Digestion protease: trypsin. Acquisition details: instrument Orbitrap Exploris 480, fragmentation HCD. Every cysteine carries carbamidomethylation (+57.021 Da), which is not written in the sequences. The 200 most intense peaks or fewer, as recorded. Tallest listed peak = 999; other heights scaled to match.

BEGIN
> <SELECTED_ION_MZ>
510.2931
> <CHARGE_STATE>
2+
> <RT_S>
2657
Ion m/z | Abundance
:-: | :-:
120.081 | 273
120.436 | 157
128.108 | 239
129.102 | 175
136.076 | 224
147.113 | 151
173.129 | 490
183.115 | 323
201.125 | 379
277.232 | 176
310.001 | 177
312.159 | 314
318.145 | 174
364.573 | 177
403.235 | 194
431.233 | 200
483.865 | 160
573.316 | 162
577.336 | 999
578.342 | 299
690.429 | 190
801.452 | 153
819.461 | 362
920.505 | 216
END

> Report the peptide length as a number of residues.
Length: 9 residues.

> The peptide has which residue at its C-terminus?
K, that is, lysine.

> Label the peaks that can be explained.
147.11 y1 +K, 577.34 y5, 690.43 y6 +L, 819.46 y7 +E, 920.51 y8 +T, 201.13 b2 +VT, 129.10 y1-H2O, 801.45 y7-H2O, 183.12 b2-H2O, 312.16 b3-H2O, 173.13 a2, 318.15 internal PGY, 431.23 internal LPGY, 136.08 imm. Y, 578.34 y5 M+1

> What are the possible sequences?
VTELPGYIK - 0.99

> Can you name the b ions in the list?
b2.